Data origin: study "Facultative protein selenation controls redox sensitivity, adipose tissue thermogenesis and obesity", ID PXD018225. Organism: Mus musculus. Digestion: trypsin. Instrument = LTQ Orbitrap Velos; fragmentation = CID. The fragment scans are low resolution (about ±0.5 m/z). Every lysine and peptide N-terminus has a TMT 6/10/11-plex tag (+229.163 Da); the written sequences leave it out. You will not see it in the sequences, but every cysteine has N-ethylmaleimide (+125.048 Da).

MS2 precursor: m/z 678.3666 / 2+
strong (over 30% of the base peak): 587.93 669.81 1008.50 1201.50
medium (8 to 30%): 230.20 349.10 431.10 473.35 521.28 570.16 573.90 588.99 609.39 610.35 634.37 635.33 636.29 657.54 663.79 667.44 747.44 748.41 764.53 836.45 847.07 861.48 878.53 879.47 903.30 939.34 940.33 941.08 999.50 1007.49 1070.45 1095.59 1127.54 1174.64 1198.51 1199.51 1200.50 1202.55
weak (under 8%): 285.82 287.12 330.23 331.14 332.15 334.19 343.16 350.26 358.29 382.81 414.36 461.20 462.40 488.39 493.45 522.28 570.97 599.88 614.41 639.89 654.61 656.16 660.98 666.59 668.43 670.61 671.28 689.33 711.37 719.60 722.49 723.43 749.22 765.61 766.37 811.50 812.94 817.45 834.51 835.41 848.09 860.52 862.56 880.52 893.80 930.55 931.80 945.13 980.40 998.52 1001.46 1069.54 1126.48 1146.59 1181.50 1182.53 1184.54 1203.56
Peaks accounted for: 349.10 -> y3 +SSR; 609.39 -> y5 +ME; 835.41 -> y7 +LL; 998.52 -> y8 +Y; 1069.54 -> y9 +A; 287.12 -> b1 +G; 358.29 -> b2 +A; 521.28 -> b3 +Y; 634.37 -> b4 +L; 747.44 -> b5 +L; 878.53 -> b6 +M; 1007.49 -> b7 +E; 1181.50 -> b9 +SS; 331.14 -> y3-H2O; 461.20 -> y4-NH3; 817.45 -> y7-H2O; 980.40 -> y8-H2O; 860.52 -> b6-H2O; 330.23 -> a2; 669.81 -> prec-H2O 2+; 350.26 -> y3 M+1
Best candidate: GAYLLMESSR
Assignment confidence: 0.99
Molecular formula: C56[13C]4H99N14[15N]O18S
Theoretical neutral mass: 1354.7118 Da
Error: +5.1 ppm
Explained intensity: 20%
Protein's organism: Mus musculus
Precursor neutral mass: 1354.719 Da
Order not fixed by the main ion series: none